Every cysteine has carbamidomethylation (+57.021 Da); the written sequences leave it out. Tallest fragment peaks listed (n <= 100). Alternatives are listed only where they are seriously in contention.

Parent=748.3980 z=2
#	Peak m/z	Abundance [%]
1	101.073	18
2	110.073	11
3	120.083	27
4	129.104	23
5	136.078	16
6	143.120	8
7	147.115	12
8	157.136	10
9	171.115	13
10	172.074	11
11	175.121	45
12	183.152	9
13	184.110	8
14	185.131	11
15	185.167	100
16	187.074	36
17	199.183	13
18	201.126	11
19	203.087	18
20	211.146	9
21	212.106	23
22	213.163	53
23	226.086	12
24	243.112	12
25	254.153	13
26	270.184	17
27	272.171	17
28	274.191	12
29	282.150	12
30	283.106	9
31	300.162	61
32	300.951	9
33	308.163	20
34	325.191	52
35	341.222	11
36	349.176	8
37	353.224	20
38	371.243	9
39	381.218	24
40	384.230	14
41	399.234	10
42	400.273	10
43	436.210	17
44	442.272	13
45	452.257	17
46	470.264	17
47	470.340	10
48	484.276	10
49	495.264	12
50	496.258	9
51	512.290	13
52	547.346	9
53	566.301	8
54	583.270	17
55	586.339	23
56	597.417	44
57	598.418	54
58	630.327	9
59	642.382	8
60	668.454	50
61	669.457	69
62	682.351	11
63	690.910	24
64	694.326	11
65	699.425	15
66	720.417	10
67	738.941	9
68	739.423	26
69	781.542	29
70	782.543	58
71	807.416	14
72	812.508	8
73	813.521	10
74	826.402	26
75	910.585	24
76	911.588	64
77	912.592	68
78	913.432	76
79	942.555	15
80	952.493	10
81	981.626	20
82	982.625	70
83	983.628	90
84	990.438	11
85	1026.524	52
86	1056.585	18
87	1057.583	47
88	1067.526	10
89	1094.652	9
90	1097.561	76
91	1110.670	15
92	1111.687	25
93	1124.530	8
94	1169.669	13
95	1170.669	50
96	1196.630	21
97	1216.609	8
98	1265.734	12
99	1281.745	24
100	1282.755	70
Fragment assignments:
m/z 147.12: y1 +K
m/z 349.18: y3 +SD
m/z 436.21: y4 +S
m/z 682.35: y6 +VF
m/z 826.40: y8 +SG
m/z 913.43: y9 +S
m/z 1026.52: y10 +L
m/z 1097.56: y11 +A
m/z 1196.63: y12 +V
m/z 187.07: b2 +EG
m/z 300.16: b3 +L
m/z 470.26: b5 +VA
m/z 129.10: y1-H2O
m/z 282.15: b3-H2O
m/z 381.22: b4-H2O
m/z 452.26: b5-H2O
m/z 442.27: a5
m/z 120.08: Imm-F
Proposed peptide: EGLVALSSGVFSSDK
Estimated confidence: 99%
Theoretical neutral mass: 1494.7566 Da
Cleavages seen: 10 of 14
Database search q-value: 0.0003
Source protein: Inositol monophosphatase family protein (RAK27_16770, A0AAW9JXD4)
Position in protein: 152-166
Precursor neutral mass: 1494.781 Da
Residues whose order the peaks leave open: E1-G2, S8-G9, V10-F11, S13-D14
Apparently also in the isolation window: VIGNQAEIAPLLVR, 2+, precursor 746.96. Ions: y1 175.12, b2 213.16, b3 270.18, y2 274.19, b4 384.23, b5 512.29, y5 597.42, y6 668.45, y7 781.54, y8 910.59, y9 981.63

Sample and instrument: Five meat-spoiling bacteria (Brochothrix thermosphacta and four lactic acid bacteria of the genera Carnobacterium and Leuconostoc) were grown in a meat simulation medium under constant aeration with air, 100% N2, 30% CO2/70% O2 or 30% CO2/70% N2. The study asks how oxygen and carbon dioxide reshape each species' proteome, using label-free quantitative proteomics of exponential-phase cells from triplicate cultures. Sample conditions: material: bacterial cells; medium: meat simulation medium; time: exponential growth phase. Protein digestion was performed with trypsin. Instrument: Q Exactive HF-X; fragmentation: HCD.